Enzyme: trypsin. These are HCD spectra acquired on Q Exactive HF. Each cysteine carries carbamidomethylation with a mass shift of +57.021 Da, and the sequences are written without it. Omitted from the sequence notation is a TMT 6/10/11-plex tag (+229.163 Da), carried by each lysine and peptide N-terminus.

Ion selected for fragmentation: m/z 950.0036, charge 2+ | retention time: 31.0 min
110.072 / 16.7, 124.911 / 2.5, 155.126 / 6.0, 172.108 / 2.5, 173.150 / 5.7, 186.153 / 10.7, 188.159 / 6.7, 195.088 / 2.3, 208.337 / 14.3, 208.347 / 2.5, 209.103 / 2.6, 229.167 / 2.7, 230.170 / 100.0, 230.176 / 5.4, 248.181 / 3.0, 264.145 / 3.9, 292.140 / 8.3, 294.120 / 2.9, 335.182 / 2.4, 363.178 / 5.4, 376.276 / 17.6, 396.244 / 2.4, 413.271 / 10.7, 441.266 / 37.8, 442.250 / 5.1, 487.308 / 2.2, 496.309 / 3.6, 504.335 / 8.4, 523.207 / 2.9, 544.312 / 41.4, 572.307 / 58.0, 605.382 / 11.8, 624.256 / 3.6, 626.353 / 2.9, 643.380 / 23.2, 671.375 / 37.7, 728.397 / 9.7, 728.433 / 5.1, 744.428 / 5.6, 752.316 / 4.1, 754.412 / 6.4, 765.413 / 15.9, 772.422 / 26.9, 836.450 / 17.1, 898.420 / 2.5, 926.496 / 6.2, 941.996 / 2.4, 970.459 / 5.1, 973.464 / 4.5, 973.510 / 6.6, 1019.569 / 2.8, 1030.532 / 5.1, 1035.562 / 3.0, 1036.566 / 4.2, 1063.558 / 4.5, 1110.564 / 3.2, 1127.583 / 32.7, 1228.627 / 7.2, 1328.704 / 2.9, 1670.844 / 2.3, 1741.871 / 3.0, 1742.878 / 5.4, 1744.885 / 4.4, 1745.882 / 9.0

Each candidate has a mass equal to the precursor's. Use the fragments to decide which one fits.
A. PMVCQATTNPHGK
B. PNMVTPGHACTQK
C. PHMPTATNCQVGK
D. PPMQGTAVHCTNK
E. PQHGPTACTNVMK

Choice B (PNMVTPGHACTQK).

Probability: 0.99
Assignments: 110.072 (Imm-H); 195.088 (int GH); 209.103 (int HA); 230.170 (intact tag); 292.140 (int PGH); 363.178 (int PGHA); 376.276 (y1); 413.271 (a2); 441.266 (b2); 487.308 (y2-NH3); 504.335 (y2); 523.207 (int PGHAC); 544.312 (a3); 572.307 (b3); 605.382 (y3); 624.256 (int PGHACT); 643.380 (a4); 671.375 (b4); 744.428 (a5); 754.412 (b5-H2O); 765.413 (y4); 772.422 (b5); 836.450 (y5); 926.496 (b7); 973.510 (y6); 1030.532 (y7); 1035.562 (a8); 1063.558 (b8); 1110.564 (y8-NH3); 1127.583 (y8); 1228.627 (y9)